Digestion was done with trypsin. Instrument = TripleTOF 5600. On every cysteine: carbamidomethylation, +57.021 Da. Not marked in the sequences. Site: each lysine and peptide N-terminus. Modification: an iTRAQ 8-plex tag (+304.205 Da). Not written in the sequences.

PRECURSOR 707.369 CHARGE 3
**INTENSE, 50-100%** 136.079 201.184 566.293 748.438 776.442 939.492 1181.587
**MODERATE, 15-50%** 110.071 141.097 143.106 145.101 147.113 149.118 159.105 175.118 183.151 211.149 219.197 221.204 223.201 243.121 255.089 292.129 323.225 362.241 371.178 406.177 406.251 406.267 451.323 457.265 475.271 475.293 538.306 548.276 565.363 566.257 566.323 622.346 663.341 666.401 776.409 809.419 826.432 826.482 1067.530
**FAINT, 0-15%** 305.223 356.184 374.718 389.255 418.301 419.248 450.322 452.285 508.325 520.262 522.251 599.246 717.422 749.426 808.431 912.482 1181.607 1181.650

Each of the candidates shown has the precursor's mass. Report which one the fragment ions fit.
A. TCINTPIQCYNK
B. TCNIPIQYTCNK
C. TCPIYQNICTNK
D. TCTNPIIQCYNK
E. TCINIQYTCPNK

It's C: TCPIYQNICTNK. How many b and y ions match? 4 for A, 5 for B, 12 for C, 4 for D and 4 for E.

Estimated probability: 99%
Annotation:
| m/z | ion |
|---|---|
| 136.079 | immonium Y |
| 292.129 | internal YQ |
| 406.267 | b1 |
| 451.323 | y1 |
| 538.306 | a2 |
| 548.276 | b2-H2O |
| 565.363 | y2 |
| 566.293 | b2 |
| 663.341 | b3 |
| 666.401 | y3 |
| 776.442 | b4 |
| 808.431 | y4-H2O |
| 809.419 | y4-NH3 |
| 826.432 | y4 |
| 939.492 | b5 |
| 1067.530 | b6 |
| 1181.587 | b7 |
| 1181.607 | y7 |